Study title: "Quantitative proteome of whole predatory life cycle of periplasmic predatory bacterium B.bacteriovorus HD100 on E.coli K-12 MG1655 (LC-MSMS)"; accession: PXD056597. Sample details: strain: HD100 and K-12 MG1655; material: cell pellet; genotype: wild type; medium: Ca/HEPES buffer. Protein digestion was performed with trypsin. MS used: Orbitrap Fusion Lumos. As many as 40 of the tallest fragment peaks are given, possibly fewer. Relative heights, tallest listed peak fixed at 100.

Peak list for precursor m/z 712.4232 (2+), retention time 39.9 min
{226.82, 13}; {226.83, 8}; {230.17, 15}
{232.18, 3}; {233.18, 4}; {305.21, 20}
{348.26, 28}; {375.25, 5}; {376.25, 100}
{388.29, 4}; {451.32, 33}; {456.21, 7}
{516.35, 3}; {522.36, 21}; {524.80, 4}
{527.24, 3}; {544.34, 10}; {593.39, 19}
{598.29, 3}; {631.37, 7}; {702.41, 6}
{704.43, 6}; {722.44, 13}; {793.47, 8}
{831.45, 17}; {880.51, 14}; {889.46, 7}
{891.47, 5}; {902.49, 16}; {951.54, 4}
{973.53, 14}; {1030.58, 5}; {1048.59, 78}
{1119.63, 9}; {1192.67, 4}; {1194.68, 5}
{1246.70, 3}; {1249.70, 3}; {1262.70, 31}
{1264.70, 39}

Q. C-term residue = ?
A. The residue is lysine (K).

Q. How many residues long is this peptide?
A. The peptide is 9 residues long.

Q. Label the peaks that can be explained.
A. b1+ (376.25); y8+ (1048.59); y1+ (451.32); a1+ (348.26); y2+ (522.36); tag ion (305.21); y3+ (593.39); b6+ (831.45); b7+ (902.49); b8+ (973.53); y6+ (880.51); y4+ (722.44); b3+ (544.34); y5+ (793.47); b4+ (631.37); int. PASAE (456.21); y4-H2O+ (704.43); b5+ (702.41); y8-H2O+ (1030.58); y7+ (951.54); y8++ (524.80); a3+ (516.35); int. PASAEA (527.24)

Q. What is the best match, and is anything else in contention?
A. [TMTpro]-APASAEAAK[TMTpro] (99%)

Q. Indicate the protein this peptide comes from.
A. Flagellar L-ring protein (flgH, Q6MQD8), residues 154 to 162.

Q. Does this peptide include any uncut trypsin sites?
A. No missed sites.